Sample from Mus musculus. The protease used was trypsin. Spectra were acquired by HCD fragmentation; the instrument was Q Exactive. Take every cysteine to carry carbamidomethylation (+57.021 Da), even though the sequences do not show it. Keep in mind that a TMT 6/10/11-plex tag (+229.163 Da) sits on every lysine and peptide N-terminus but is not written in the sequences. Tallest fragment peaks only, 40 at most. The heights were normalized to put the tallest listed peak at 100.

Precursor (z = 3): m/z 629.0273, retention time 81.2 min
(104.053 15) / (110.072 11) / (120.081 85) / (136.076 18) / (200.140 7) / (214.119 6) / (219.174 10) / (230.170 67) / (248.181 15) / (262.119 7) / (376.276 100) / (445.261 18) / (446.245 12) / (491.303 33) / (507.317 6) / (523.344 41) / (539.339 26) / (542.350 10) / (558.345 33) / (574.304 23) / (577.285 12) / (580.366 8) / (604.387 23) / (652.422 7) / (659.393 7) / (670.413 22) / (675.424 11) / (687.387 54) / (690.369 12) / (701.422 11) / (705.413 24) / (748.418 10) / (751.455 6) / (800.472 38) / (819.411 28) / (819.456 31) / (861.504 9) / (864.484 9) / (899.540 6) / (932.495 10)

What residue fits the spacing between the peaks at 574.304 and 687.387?
Difference 113.083, in line with leucine or isoleucine (L/I) (residue mass 113.084).

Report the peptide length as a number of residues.
13 residues in total.

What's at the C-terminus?
Lysine [K].

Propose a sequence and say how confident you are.
TDGALLVNAMFFK - confident

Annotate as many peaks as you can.
104.053,imm. M
120.081,imm. F
214.119,int. VN
230.170,whole tag
376.276,y1
446.245,b2
523.344,y2
574.304,b4
659.393,a5
670.413,y3
687.387,b5
800.472,b6
899.540,b7

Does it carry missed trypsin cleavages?
Missed sites: 0.